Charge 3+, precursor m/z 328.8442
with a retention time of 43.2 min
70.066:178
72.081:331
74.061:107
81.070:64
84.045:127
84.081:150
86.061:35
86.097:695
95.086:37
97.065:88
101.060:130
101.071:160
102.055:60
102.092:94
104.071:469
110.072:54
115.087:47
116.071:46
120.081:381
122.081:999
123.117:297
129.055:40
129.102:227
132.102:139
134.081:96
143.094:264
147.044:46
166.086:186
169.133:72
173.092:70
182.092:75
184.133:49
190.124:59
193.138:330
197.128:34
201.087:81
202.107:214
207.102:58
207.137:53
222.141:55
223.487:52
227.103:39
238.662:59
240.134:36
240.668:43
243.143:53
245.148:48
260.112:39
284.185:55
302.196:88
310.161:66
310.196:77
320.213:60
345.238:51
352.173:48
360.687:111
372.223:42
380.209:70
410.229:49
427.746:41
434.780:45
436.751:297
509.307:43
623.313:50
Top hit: KEHVEPVF
Posterior probability: 0.85
Other contenders: none close
PTMs: none | Chemical formula: C46H69N11O13 | Theoretical neutral mass: 983.5076 Da | Share of listed intensity explained: 21% | Backbone bonds with an ion: 3 of 7 | Protein match: Ribonuclease H2 subunit A (RNASEH2A, O75792) | Position in protein: 221-228 | Neutral mass: 983.511 Da
Marked peaks: immonium P = 70.066; immonium V = 72.081; immonium E-H2O = 84.045; immonium K-NH3 = 84.081; immonium E = 102.055; immonium H = 110.072; immonium F = 120.081; y1 = 166.086; b2-H2O = 240.134; b6-NH3^2+ = 352.173; b6^2+ = 360.687; b7^2+ = 410.229; b5 = 623.313

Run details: Sample: Homo sapiens. Experimental condition: strain: HMy2.C1R transfected with HLA-B*40:02; material: B lymphoblastoid cells; extract: HLA class I-bound peptides (W6/32 immunoaffinity, acid elution). Protease digestion: not performed. Recorded with HCD fragmentation (instrument: Q Exactive).